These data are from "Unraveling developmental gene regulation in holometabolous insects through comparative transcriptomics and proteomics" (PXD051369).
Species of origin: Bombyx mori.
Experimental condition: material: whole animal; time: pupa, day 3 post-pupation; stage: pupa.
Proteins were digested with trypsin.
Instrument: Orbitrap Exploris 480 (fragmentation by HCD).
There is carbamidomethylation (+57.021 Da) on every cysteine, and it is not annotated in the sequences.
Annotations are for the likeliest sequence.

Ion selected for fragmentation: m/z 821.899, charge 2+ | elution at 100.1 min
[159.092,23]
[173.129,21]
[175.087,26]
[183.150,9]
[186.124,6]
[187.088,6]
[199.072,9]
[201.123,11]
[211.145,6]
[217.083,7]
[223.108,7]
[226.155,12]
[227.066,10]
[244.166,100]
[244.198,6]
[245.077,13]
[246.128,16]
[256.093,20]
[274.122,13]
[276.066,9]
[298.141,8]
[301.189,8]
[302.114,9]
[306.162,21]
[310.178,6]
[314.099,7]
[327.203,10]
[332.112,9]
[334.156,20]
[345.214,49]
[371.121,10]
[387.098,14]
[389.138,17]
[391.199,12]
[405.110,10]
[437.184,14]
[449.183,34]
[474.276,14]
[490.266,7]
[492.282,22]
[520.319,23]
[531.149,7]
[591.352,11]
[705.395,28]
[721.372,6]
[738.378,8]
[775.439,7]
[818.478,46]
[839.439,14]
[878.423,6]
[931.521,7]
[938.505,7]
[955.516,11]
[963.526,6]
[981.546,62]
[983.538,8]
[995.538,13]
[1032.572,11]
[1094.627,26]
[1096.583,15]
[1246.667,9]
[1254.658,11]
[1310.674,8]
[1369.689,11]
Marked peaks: y2 (244.17); y3 (345.21); y4 (492.28); y5 (591.35); y6 (705.40); y7 (818.48); y8 (981.55); y9 (1094.63); y10 (1254.66); y11 (1369.69); y2-H2O (226.16); y3-H2O (327.20); y4-H2O (474.28); y8-H2O (963.53); b3-H2O (256.09); b4-H2O (371.12); b5-H2O (531.15); internal SE-H2O (199.07); internal SE (217.08); internal ED-H2O (227.07); internal ED (245.08); internal CL-CO (246.13); internal CL (274.12); internal DC (276.07); internal SED-H2O (314.10); internal SED (332.11); internal EDC-H2O (387.10); internal YLN (391.20); internal EDC (405.11); internal CLY (437.18); internal YLNV (490.27)
Candidates, best first:
  GSEDCLYLNVFTPK (0.90)
Formula: C73H111N17O24S; Calculated monoisotopic mass: 1641.7709 Da; Share of listed intensity explained: 60%; Backbone bonds with an ion: 10 of 13; Observed mass: 1641.783 Da